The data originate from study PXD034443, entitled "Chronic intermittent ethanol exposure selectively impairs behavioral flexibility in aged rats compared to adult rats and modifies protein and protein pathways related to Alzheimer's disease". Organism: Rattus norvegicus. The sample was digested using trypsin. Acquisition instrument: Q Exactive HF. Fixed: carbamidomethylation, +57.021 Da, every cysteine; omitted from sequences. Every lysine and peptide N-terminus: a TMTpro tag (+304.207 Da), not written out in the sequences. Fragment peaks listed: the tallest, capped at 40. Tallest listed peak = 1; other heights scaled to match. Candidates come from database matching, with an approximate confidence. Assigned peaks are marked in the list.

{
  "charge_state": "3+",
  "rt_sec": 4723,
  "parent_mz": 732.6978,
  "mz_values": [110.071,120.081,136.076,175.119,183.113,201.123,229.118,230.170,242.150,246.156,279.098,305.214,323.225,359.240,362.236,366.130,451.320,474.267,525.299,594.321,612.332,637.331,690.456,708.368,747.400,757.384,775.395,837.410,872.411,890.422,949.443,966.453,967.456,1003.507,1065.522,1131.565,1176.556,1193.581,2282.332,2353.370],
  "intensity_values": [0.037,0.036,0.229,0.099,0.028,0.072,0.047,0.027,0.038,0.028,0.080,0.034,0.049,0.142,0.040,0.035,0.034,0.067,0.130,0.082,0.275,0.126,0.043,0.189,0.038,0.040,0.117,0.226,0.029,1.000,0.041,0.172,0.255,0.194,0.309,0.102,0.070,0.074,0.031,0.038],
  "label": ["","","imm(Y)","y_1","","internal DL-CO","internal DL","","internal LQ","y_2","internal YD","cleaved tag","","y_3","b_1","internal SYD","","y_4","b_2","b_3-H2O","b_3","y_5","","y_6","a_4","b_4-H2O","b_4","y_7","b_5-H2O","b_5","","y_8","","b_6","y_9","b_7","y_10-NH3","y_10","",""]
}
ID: GYSYDLQVEEAYDLAR (99%)
Formula: C92[13C]7H147N21[15N]2O33
Theoretical neutral mass: 2195.0707 Da
Error: +0.4 ppm
Explained intensity: 87%
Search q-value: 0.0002
Source protein: Proteasome subunit beta type-5 (Psmb5, P28075)
Location: 201-216
Species: Rattus norvegicus
Observed mass: 2195.072 Da